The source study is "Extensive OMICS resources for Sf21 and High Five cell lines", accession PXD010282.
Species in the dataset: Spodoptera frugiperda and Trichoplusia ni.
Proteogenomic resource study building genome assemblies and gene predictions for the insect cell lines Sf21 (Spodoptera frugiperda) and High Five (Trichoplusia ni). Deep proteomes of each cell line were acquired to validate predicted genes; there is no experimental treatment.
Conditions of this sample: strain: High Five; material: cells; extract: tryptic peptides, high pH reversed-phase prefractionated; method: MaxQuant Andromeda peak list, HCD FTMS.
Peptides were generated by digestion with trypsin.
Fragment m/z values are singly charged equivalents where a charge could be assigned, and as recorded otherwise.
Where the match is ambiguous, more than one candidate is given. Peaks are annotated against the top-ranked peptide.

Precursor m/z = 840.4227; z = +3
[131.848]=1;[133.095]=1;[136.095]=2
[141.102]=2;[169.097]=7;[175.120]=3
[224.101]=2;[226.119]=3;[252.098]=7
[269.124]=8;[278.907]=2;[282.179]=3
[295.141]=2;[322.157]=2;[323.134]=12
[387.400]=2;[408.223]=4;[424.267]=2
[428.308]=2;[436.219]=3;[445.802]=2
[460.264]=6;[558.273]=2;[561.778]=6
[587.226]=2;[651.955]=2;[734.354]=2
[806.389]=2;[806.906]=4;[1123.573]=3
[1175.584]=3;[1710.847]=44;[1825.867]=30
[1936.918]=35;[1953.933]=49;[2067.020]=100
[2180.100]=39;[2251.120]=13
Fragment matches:
y1 +R 175.12
y3 +RE 460.26
y9(2+) 561.78
y13(2+) 806.39
y14 +V 1710.85
y15 +D 1825.87
y16 +Q 1953.93
y17 +L 2067.02
y18 +L 2180.10
y19 +A 2251.12
b3 +NGP 269.12
y4-NH3 558.27
y16-NH3 1936.92
b3-NH3 252.10
b4-H2O 322.16
b4-NH3 323.13
b5-NH3 436.22
internal PA-CO 141.10
internal PA 169.10
internal GPA 226.12
Plausible peptides:
#1 NGPALLQDVNFLDEISAFDRER, 90%
Molecular formula: C110H171N31O37
Calculated mass: 2518.2452 Da
Explained intensity: 91%
Backbone bonds with an ion: 10 of 21
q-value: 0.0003
Species: Trichoplusia ni
Residues the ladder does not order: N1-P3, N10-D13, E14-D19, R20-E21